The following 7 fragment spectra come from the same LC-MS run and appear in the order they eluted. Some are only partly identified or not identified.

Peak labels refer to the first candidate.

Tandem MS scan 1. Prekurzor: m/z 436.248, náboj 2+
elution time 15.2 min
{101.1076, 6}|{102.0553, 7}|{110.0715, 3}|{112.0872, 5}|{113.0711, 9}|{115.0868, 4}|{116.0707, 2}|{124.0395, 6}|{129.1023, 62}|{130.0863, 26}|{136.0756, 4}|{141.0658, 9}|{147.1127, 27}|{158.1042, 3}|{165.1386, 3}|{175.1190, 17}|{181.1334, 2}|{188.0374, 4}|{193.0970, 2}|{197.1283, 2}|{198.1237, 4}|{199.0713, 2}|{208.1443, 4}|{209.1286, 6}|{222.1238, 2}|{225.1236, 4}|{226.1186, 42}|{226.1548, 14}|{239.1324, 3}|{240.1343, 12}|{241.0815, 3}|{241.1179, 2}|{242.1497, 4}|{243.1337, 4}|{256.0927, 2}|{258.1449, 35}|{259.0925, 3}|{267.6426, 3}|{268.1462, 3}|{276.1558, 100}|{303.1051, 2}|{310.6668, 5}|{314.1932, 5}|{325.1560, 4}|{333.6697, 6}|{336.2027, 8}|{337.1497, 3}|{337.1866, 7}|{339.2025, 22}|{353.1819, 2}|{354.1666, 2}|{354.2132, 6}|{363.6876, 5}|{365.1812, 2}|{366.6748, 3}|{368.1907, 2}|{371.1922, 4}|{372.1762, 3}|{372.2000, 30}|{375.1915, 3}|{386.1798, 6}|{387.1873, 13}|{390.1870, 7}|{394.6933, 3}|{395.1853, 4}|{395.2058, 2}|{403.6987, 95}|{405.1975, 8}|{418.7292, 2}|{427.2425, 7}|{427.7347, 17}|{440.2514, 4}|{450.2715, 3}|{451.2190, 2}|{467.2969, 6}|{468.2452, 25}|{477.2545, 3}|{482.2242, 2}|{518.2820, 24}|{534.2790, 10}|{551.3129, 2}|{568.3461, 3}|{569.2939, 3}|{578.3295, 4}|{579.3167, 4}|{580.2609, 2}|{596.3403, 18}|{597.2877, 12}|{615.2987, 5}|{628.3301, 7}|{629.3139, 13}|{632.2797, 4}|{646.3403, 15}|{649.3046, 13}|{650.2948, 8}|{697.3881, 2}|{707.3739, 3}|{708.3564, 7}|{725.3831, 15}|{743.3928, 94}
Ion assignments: 276.1558 is y_2 | 743.3928 is y_6 | 129.1023 is y_1-H2O | 226.1186 is QP internal | 258.1449 is y_2-H2O | 372.2000 is y_6++ | 147.1127 is y_1 | 130.0863 is y_1-NH3 | 468.2452 is QPLE internal | 518.2820 is y_4 | 339.2025 is QPL internal | 596.3403 is b_5 | 427.7347 is parent-NH3++ | 725.3831 is b_6 | 387.1873 is y_3-H2O | 240.1343 is b_2-NH3 | 336.2027 is b_3-H2O | 405.1975 is y_3 | 102.0553 is immonium E | 708.3564 is b_6-NH3 | 427.2425 is parent-H2O++ | 337.1866 is b_3-NH3 | 354.2132 is b_3 | 101.1076 is a_1 | 467.2969 is b_4 | 363.6876 is y_6-NH3++ | 578.3295 is b_5-H2O | 579.3167 is b_5-NH3 | 198.1237 is QP-CO internal | 243.1337 is LE internal | 225.1236 is LE-H2O internal | 707.3739 is b_6-H2O | 450.2715 is b_4-NH3 | 372.1762 is LEE internal | 259.0925 is EE internal | 568.3461 is a_5 | 241.0815 is EE-H2O internal | 354.1666 is LEE-H2O internal | 697.3881 is a_6
Assignment: KQPLEEK
Chance of being right: 0.75
Runners-up: anything else, probability 0.25

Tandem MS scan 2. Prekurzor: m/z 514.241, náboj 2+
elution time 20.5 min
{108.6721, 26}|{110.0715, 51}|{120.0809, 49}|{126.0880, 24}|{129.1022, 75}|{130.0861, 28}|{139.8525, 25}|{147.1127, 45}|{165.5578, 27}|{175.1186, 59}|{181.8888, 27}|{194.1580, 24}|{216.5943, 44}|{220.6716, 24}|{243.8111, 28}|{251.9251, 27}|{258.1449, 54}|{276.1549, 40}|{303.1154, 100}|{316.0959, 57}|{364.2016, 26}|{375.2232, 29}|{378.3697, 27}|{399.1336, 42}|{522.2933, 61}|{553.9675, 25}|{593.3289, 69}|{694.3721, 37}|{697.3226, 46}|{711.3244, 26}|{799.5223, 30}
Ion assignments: 129.1022 is y_1-H2O | 593.3289 is y_5 | 522.2933 is y_4 | 316.0959 is b_3-H2O | 258.1449 is y_2-H2O | 120.0809 is immonium F | 147.1127 is y_1 | 276.1549 is y_2 | 694.3721 is y_6 | 375.2232 is y_3 | 130.0861 is y_1-NH3
Assignment: EGM[Oxidation]TAFVEK
Chance of being right: 0.98
Monoisotopic mass: 1026.4692 Da | Source protein: Enoyl-CoA hydratase, mitochondrial (ECHS1, P30084)

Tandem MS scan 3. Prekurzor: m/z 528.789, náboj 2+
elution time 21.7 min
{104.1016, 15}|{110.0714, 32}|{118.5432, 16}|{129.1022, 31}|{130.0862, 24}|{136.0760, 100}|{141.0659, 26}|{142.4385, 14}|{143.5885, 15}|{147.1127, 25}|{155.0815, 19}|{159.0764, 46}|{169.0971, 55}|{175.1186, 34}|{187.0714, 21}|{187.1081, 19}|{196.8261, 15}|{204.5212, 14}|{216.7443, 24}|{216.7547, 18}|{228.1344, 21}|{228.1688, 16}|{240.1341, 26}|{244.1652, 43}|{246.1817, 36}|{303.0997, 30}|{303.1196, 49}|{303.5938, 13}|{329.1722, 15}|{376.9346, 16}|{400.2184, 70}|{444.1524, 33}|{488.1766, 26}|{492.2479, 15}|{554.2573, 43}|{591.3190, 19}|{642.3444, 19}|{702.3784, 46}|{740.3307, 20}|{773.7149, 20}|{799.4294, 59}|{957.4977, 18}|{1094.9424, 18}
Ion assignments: 400.2184 is y_8++ | 799.4294 is y_8 | 169.0971 is b_2-H2O | 702.3784 is y_7 | 554.2573 is PGVQGD internal | 246.1817 is y_2 | 129.1022 is y_1-H2O | 240.1341 is b_3-H2O | 147.1127 is y_1 | 130.0862 is y_1-NH3 | 187.1081 is b_2 | 957.4977 is y_10 | 228.1688 is y_2-H2O
Assignment: VSAPGVQGDVK
Chance of being right: 0.95
Monoisotopic mass: 1055.5611 Da | Source protein: Neuroblast differentiation-associated protein AHNAK (AHNAK, Q09666)

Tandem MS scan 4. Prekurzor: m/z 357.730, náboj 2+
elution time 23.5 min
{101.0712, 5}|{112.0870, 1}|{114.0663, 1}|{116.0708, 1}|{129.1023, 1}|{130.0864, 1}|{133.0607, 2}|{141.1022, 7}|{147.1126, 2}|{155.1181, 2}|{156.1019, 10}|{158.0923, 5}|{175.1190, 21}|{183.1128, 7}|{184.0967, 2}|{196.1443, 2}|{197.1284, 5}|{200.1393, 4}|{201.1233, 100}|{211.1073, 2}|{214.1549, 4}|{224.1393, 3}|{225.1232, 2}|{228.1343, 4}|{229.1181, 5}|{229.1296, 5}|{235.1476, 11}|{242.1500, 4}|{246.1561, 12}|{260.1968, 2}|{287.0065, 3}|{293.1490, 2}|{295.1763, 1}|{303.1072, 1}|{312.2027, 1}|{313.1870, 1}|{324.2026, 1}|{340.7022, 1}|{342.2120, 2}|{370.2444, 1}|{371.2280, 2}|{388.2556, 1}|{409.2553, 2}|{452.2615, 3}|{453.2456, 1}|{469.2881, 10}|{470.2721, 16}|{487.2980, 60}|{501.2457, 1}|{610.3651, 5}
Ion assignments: nothing assigned
Assignment: no confident match

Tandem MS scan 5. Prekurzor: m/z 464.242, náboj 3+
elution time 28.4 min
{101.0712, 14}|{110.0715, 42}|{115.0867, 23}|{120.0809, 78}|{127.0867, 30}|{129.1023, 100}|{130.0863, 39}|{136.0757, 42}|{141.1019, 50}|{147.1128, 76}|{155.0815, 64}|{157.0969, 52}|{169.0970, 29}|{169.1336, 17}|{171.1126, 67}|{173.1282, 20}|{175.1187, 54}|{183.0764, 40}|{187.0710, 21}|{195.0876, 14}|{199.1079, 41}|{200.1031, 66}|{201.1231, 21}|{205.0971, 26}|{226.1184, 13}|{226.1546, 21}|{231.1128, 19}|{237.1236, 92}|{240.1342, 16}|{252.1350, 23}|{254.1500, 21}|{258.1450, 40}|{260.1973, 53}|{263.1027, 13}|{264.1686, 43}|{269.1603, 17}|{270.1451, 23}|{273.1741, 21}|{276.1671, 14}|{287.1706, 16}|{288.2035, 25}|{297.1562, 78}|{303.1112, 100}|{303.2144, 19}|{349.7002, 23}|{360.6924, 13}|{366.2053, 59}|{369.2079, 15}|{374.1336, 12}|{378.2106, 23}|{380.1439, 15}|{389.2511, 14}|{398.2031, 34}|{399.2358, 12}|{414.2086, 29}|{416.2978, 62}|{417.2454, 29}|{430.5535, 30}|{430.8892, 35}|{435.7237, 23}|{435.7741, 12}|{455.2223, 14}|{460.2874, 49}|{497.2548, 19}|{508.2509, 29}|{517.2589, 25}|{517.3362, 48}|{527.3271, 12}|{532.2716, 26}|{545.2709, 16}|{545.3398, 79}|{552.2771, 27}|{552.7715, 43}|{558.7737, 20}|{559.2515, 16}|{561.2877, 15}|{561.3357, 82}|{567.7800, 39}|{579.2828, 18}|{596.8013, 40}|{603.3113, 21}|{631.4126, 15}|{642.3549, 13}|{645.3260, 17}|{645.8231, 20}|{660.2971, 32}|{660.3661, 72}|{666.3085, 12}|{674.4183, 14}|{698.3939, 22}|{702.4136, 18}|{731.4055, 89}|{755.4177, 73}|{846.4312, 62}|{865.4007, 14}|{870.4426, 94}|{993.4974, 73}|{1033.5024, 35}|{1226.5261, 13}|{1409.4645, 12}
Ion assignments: 129.1023 is y_1-H2O | 545.3398 is y_5 | 147.1128 is y_1 | 993.4974 is y_9 | 171.1126 is a_2 | 552.7715 is y_10-NH3++ | 136.0757 is immonium Y | 199.1079 is b_2 | 596.8013 is y_11++ | 130.0863 is y_1-NH3 | 430.8892 is y_12+++ iso1 | 398.2031 is b_4 | 430.5535 is y_12+++ | 552.2771 is y_10-H2O++ | 252.1350 is b_3-H2O | 270.1451 is b_3 | 645.8231 is y_12++ iso1 | 497.2548 is y_9++ | 645.3260 is y_12++ | 561.2877 is y_10++ | 101.0712 is immonium Q | 527.3271 is y_5-H2O
Assignment: TPAQMYPGPTVTK
Chance of being right: 0.95
Monoisotopic mass: 1389.6962 Da | Source protein: IQ domain-containing protein N (IQCN, Q9H0B3)

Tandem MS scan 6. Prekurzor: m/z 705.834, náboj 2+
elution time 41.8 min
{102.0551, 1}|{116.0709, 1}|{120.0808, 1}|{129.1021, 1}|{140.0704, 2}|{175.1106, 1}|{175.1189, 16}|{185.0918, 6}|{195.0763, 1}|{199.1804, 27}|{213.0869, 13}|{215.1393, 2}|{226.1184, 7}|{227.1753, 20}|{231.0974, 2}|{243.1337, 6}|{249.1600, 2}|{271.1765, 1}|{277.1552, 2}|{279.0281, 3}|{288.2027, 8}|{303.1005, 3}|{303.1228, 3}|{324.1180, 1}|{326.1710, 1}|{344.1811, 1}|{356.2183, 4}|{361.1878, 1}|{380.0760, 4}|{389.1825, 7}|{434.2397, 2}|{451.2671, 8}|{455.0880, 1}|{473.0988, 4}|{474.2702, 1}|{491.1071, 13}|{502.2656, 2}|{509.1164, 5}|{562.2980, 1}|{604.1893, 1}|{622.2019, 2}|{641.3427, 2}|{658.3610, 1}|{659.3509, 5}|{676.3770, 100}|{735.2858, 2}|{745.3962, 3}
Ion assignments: 676.3770 is y_5 | 175.1189 is y_1 | 288.2027 is y_2 | 389.1825 is MEK internal | 243.1337 is EI internal | 185.0918 is b_2-CH4SO | 659.3509 is y_5-NH3 | 622.2019 is b_5 | 215.1393 is EI-CO internal | 502.2656 is IMEK internal | 735.2858 is b_6 | 604.1893 is b_5-H2O | 102.0551 is immonium E | 271.1765 is y_2-NH3
Assignment: M[Oxidation]TDEEIMEKLR
Chance of being right: 0.85
Runners-up: anything else, probability 0.15
Monoisotopic mass: 1409.6531 Da | Source protein: Serine/threonine-protein kinase PAK 2 (PAK2, Q13177)

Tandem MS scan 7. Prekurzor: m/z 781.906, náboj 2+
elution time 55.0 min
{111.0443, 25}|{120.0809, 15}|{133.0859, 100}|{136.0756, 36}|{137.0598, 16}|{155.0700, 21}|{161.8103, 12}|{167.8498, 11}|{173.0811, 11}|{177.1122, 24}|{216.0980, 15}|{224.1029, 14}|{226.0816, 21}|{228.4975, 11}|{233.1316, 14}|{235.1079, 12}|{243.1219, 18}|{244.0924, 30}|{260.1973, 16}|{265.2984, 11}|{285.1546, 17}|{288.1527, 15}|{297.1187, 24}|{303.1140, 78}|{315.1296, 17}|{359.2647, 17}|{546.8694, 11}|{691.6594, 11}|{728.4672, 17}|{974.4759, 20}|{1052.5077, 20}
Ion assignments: 136.0756 is immonium Y | 244.0924 is b_2 | 297.1187 is b_3-H2O | 226.0816 is b_2-H2O | 728.4672 is y_7 | 315.1296 is b_3 | 359.2647 is y_3 | 260.1973 is y_2 | 216.0980 is a_2
Assignment: ENAYDLEANLAVLK
Chance of being right: 0.80
Runners-up: anything else, probability 0.20

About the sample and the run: Source organism: Homo sapiens. Sample conditions: material: buccal epithelial cells; clinical group: schizophrenia. Proteins were subjected to digestion with trypsin. Instrument and fragmentation method: Q Exactive HF-X, HCD.